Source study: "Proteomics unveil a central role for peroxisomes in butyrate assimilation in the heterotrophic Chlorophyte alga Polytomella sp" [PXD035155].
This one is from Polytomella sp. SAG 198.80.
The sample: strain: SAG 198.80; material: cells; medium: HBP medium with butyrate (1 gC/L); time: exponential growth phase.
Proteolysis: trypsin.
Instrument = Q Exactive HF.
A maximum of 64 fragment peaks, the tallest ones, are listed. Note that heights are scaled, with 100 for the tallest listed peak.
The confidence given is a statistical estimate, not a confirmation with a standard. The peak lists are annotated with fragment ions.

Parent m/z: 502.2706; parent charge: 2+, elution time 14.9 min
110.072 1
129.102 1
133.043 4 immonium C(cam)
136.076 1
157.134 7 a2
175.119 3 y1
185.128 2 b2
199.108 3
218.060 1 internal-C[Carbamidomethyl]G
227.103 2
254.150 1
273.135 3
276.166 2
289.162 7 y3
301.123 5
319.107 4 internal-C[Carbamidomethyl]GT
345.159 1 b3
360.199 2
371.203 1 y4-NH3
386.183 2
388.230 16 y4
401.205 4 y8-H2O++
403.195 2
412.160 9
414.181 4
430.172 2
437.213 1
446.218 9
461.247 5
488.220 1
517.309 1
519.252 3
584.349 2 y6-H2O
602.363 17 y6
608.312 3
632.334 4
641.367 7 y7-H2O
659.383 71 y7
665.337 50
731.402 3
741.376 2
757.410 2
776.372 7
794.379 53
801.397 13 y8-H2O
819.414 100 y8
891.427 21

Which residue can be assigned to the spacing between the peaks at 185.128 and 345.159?
With a residue mass of 160.031, cysteine (C) with carbamidomethylation matches the gap of 160.031.

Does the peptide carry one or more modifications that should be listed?
Yep: carbamidomethylation on C3.

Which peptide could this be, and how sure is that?
- ALC[Carbamidomethyl]GTIVGGR - almost certain

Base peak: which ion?
m/z 819.414 represents y8, namely the last 8 residues (CGTIVGGR), charge 1+.

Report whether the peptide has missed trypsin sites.
None were missed.

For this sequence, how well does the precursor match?
The theoretical m/z is 502.2713, which gives an error of -1.4 ppm.